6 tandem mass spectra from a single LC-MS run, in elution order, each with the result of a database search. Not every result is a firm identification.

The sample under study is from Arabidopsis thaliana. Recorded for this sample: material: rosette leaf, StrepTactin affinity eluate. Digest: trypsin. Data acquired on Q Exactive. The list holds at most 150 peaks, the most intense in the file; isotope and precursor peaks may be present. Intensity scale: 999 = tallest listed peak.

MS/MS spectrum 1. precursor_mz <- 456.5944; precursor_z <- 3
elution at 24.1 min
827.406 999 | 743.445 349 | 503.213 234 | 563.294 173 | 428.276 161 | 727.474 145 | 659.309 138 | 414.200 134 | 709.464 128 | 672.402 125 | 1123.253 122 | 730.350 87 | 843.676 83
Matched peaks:
503.21,y5
659.31,y7 +GV
730.35,y8 +A
827.41,y9 +P
414.20,y9++
709.46,b7
Possible identities: {"ISLKVPAGVD(-18.01)SGSR": "very weak", "ISLKVPAGVDSGS(-18.01)R": "very weak", "ISLKVPAGVDS(-18.01)GSR": "very weak"}
Same sequence; the site is what is uncertain.

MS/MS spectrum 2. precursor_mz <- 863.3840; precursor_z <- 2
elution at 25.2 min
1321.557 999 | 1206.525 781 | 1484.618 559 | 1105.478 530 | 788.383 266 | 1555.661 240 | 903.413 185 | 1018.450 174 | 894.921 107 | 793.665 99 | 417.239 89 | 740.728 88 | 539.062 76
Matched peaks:
417.24,y3 +IT(+27.99)R
788.38,y6 +QQD
903.41,y7 +D
1018.45,y8 +D
1105.48,y9 +S
1206.53,y10 +T
1321.56,y11 +D
1484.62,y12 +Y
1555.66,y13 +A
Possible identities: {"GLAYDTSDDQQDIT(+27.99)R": "strong"}
Mods: formylation on T14

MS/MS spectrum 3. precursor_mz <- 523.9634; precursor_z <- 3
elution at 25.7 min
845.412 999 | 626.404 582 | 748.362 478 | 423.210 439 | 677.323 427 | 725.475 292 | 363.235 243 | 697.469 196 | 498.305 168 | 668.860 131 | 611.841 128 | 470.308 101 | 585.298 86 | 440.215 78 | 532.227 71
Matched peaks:
677.32,y7
748.36,y8 +A
845.41,y9 +P
423.21,y9++
498.31,b4
626.40,b5 +K
725.48,b6 +V
363.24,b6++
470.31,a4
440.22,internal-PAGVD
Possible identities: {"(+27.99)-RISLKVPAGVDSGSR": "very weak", "RIS(+27.99)LKVPAGVDSGSR": "very weak"}
Same sequence; the site is what is uncertain.

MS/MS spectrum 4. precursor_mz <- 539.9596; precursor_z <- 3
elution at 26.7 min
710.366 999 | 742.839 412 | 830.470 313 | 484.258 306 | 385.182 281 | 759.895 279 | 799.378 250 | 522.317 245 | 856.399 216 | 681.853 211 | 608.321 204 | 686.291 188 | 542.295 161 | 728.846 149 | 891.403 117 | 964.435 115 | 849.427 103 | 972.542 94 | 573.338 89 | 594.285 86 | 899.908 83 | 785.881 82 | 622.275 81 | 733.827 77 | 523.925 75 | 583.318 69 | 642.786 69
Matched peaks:
972.54,y8
608.32,y10++ +DQ
681.85,y11++ +F
710.37,y12++ +G
759.90,y13++ +V
542.30,y9-NH3++
Possible identities: {"VVGFDQDK(+57.02)DVAVLR": "very weak", "VVGFDQD(+57.02)KDVAVLR": "very weak", "VVGFDQDKD(+57.02)VAVLR": "very weak"}
Same sequence; the site is what is uncertain.

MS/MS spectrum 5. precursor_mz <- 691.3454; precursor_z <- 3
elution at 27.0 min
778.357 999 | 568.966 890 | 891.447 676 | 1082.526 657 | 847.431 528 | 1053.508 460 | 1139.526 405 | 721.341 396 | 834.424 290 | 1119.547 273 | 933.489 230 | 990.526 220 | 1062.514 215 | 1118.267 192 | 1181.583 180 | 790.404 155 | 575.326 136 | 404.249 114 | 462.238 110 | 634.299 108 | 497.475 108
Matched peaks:
404.25,y3 +EKK
634.30,y5 +DD
721.34,y6 +S
834.42,y7 +L
933.49,y8 +V
1062.51,y9 +E
462.24,b3 +(+57.02)-FKE
575.33,b4 +I
847.43,b7 +SNA
1139.53,b9 +YE
Possible identities: {"(+57.02)-FKEISNAYEVLSDDEKK": "very weak", "FK(+57.02)EISNAYEVLSDDEKK": "very weak", "FKE(+57.02)ISNAYEVLSDDEKK": "very weak"}
Same sequence; the site is what is uncertain.

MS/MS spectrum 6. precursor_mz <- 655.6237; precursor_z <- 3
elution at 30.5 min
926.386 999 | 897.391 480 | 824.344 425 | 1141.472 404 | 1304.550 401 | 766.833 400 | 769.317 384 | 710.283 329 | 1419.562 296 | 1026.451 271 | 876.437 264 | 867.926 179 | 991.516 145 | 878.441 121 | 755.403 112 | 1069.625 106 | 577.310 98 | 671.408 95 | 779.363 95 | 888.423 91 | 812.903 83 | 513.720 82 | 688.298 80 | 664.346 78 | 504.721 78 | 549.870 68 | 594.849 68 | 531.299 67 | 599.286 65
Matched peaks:
769.32,y6
897.39,y7 +K
1026.45,y8 +E
513.72,y8++
1141.47,y9 +D
1304.55,y10 +Y
1419.56,y11 +D
710.28,y11++
766.83,y12++ +L
824.34,y13++ +D
926.39,y15++ +GF
504.72,y8-H2O++
Possible identities: {"IGFDLDYDEKDS(+27.99)SYNR": "weak", "IGFDLDYDEKDSS(+27.99)YNR": "weak"}
Same sequence; the site is what is uncertain.